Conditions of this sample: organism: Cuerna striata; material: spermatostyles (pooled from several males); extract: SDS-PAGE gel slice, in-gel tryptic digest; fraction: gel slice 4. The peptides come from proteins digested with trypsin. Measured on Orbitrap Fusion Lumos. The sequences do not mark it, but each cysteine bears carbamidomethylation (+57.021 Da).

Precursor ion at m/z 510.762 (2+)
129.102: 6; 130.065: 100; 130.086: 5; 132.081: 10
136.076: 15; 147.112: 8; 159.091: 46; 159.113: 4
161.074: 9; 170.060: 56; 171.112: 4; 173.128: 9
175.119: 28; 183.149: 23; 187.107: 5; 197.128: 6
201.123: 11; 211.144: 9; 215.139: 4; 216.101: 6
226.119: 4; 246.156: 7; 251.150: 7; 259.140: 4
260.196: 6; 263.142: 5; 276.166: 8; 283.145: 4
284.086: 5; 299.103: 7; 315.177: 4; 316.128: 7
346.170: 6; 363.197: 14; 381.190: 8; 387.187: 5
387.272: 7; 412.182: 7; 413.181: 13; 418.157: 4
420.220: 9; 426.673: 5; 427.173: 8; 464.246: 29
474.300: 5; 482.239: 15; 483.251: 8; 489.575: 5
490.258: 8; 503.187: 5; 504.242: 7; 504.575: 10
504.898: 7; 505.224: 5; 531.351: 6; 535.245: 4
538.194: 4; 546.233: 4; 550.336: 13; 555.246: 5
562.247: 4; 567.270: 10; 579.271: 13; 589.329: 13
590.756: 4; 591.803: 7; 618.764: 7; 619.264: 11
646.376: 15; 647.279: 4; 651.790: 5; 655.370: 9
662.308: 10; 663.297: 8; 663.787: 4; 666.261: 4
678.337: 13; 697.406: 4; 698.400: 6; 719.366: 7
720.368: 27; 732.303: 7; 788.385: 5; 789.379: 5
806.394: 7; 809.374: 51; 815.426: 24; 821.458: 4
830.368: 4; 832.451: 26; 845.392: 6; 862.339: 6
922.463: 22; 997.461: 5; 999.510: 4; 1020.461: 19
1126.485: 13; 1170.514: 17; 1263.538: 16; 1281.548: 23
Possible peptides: {"GMWDTAVLK": "90%"}
Monoisotopic mass: 1019.5110 Da; Bonds covered: 5 of 8; Source protein: MICOS complex subunit MIC13 (g.11060, A0A1B6GB62); Protein positions: 154-162; Neutral mass: 1019.509 Da
Ions assigned: 147.112 (y1), 260.196 (y2), 531.351 (y5), 646.376 (y6), 832.451 (y7), 129.102 (y1-H2O), 130.086 (y1-NH3), 315.177 (y6-NH3++), 815.426 (y7-NH3), 161.074 (a2), 159.091 (W immonium)